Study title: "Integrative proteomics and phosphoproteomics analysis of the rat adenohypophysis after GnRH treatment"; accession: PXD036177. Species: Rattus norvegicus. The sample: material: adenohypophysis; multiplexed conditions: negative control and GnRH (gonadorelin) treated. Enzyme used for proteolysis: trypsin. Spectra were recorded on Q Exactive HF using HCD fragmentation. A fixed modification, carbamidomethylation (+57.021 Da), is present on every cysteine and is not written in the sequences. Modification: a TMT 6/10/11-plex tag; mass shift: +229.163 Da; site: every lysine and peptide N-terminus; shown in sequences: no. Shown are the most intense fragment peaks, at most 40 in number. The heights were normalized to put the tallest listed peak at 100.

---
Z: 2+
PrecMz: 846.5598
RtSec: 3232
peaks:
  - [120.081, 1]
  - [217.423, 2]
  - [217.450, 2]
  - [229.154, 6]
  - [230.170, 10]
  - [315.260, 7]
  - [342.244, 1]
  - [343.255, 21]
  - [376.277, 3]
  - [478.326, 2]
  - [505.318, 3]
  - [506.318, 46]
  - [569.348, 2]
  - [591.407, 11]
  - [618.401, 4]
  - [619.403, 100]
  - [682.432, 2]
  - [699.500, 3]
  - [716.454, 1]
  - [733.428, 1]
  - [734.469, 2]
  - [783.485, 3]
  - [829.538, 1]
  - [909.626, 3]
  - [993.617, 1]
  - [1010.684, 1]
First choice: PIELTPLPLLK, 85%; or another sequence or form, 15%
Molecular formula: C76[13C]8H144N14[15N]2O19; Bond coverage: 5 of 10; Protein: Serine/threonine-protein phosphatase 2A 56 kDa regulatory subunit (Ppp2r5e, A0ABK0LBC2); Organism: Rattus norvegicus; Residues whose order the peaks leave open: P1-E3, P6-L7, P8-L10
Peak labels:
tag ion 230.170
y1 376.277
b3 569.348
y9-NH3++ 618.401
b4 682.432
y4 699.500
b5 783.485
y6 909.626
b7 993.617
y7 1010.684